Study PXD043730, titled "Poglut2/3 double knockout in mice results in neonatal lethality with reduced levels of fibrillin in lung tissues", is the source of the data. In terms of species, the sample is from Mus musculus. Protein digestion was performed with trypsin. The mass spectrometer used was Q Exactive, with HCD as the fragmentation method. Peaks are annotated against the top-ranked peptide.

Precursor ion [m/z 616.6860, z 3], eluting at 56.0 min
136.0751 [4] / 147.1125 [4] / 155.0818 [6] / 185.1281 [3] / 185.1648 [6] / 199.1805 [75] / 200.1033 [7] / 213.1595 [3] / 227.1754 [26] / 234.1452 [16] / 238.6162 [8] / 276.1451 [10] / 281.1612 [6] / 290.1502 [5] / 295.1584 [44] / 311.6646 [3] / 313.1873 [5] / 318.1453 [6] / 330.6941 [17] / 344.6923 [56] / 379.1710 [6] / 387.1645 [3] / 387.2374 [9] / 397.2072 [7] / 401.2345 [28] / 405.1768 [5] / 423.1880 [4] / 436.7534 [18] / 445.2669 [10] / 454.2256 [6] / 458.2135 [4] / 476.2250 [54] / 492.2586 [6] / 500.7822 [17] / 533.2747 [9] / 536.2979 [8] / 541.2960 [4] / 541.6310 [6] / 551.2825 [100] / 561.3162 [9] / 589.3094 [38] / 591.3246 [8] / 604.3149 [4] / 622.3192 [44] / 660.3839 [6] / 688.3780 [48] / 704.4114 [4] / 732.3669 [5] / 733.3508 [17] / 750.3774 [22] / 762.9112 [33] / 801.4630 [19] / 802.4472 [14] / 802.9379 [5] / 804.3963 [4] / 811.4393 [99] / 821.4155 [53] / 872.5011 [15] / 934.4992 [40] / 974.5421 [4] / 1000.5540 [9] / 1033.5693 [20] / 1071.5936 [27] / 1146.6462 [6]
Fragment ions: 147.1125 -> y1; 234.1452 -> y2; 397.2072 -> y3; 454.2256 -> y4; 551.2825 -> y5; 276.1451 -> y5²⁺; 622.3192 -> y6; 311.6646 -> y6²⁺; 750.3774 -> y7; 821.4155 -> y8; 934.4992 -> y9; 1033.5693 -> y10; 1146.6462 -> y11; 762.9112 -> y15²⁺; 811.4393 -> y16²⁺; 541.2960 -> y16³⁺; 227.1754 -> b2; 533.2747 -> y5-H2O; 604.3149 -> y6-H2O; 732.3669 -> y7-H2O; 733.3508 -> y7-NH3; 804.3963 -> y8-NH3; 199.1805 -> a2; 155.0818 -> PG internal; 185.1281 -> IA internal; 185.1648 -> IV-CO internal; 200.1033 -> AQ internal; 213.1595 -> IV internal; 313.1873 -> IAQ internal; 318.1453 -> PGY internal; 379.1710 -> PGSH internal; 405.1768 -> PGYS internal; 476.2250 -> PPGSH internal; 492.2586 -> PGSHI internal; 589.3094 -> PPGSHI internal; 591.3246 -> PGSHIV internal; 136.0751 -> immonium Y; 541.6310 -> y16³⁺ iso1
Rank 1: LLPPGSHIVIAQAPGYSK (confident, 99%)
Precursor error: +3.1 ppm
Share of listed intensity explained: 66%
Backbone bonds with an ion: 13 of 17
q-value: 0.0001
From protein: Carboxypeptidase Z (Cpz, Q8R4V4)
Residues: 548-565
Taxon: Mus musculus